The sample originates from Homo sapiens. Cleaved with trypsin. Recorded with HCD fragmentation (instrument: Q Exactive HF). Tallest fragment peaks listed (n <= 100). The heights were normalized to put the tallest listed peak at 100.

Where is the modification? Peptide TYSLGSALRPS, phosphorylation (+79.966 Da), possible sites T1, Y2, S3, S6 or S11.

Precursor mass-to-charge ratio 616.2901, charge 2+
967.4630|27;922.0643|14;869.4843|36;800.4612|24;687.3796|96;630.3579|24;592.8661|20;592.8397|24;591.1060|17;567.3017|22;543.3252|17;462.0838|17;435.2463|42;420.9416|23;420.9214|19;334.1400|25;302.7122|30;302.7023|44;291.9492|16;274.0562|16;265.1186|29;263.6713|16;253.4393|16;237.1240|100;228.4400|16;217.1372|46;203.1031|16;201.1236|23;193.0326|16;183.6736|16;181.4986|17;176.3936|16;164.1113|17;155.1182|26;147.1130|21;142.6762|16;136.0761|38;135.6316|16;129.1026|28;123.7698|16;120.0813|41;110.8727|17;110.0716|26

Localization to S3 is in line with b2 at 265.1186 and y9 at 967.4630; localization to Y2 is not. The modification must be on S3, not on T1, to fit b2 at 265.1186 and y9 at 967.4630. y6 at 630.3579, y7 at 687.3796 and y8 at 800.4612 can be matched with the modification on S3, but not with it on S6. The modification resides on S3; written in full, TYS(ph)LGSALRPS.

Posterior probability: 99%
Peak labels: 136.08 [immonium Y]; 203.10 [y2]; 237.12 [a2]; 265.12 [b2]; 334.14 [b3-98]; 435.25 [y9-98^2+]; 543.33 [y5]; 567.30 [parent-98^2+]; 630.36 [y6]; 687.38 [y7]; 800.46 [y8]; 869.48 [y9-98]; 967.46 [y9]